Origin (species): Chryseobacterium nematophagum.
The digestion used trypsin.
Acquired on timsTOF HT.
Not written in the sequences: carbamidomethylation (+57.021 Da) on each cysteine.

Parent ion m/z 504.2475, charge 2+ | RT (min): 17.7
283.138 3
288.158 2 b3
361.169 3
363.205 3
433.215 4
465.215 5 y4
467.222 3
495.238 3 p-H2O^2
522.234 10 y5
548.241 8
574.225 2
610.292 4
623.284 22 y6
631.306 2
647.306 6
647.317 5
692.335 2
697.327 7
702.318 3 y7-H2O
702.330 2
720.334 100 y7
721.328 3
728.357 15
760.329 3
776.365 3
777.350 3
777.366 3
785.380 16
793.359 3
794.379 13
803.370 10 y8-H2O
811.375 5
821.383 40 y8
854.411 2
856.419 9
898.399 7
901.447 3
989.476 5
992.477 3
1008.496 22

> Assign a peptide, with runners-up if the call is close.
1. SVTPTGCSAK: high

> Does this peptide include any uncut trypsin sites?
Missed sites: 0.

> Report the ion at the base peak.
m/z: 720.334 | Ion: y7 | Description: the last 7 residues (PTGCSAK), charge 1+

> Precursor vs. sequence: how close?
The expected m/z is 504.2449, making the error +5.1 ppm.

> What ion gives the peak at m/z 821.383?
Ion: y8. m/z: 821.383. Corresponds to the last 8 residues (TPTGCSAK), charge 1+.